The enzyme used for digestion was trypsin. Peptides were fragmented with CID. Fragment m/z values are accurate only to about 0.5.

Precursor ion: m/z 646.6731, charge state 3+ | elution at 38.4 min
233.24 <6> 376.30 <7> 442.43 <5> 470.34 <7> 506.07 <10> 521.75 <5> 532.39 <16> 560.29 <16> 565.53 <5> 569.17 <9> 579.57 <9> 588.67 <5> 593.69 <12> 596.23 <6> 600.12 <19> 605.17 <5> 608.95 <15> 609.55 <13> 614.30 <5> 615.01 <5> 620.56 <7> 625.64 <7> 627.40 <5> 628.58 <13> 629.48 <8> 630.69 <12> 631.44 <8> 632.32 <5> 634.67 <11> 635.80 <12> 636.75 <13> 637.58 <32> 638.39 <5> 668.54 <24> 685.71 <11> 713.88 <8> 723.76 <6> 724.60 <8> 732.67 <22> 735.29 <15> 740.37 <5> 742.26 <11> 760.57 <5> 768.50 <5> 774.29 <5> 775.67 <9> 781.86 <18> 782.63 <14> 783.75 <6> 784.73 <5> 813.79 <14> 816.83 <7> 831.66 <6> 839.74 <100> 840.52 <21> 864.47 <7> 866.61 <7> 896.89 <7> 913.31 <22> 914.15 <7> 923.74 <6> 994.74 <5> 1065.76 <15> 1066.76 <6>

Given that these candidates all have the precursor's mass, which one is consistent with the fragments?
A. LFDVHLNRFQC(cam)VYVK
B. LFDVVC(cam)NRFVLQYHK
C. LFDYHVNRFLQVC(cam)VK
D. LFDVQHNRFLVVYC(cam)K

Answer: D (LFDVQHNRFLVVYC(cam)K).

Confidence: near certain, 99%
Peak annotations:
| m/z | ion |
|---|---|
| 233.24 | a2 |
| 376.30 | b3 |
| 470.34 | y3 |
| 506.07 | b8(2+) |
| 560.29 | y13(3+) |
| 569.17 | y4 |
| 579.57 | b9(2+) |
| 600.12 | y9(2+) |
| 635.80 | b10(2+) |
| 668.54 | y10(2+) or y5 |
| 685.71 | b11(2+) |
| 732.67 | y11(2+) |
| 735.29 | b12(2+) |
| 740.37 | b6 |
| 781.86 | y12(2+) |
| 839.74 | y13(2+) |
| 913.31 | y14(2+) |